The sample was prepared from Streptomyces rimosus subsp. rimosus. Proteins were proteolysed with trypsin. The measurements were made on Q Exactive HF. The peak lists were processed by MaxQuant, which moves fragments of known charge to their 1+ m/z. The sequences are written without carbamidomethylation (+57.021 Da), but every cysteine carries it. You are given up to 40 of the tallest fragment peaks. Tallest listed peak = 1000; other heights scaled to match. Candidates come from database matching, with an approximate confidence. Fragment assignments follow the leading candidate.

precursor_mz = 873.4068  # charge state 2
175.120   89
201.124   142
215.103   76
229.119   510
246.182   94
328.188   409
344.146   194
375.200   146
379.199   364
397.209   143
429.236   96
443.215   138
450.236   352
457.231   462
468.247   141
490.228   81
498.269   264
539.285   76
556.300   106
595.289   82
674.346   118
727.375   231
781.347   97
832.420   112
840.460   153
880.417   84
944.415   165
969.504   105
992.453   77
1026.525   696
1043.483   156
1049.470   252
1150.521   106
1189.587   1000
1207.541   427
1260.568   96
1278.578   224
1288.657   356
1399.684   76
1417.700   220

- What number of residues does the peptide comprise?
  18 residues long.

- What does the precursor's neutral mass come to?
  Computed: 1744.799 Da. Method: (m/z − 1.00728) × 2.

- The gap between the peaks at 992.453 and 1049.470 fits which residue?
  Observed difference: 57.017. Matching residue: glycine (G). Residue mass: 57.021.

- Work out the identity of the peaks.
  y1 +R 175.120, y3 +AE 375.200, y4 +D 490.228, y6 +AL 674.346, y8 +SA 832.420, y9 +C 992.453, y10 +G 1049.470, y11 +T 1150.521, y12 +G 1207.541, y13 +A 1278.578, b4 397.209, b5 +A 468.247, b6 +A 539.285, y7-H2O 727.375, y13-H2O 1260.568, b4-H2O 379.199, b5-H2O 450.236

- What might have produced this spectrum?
  (pyro)-QAITAAGTGCSAALDAER
Match confidence: 0.99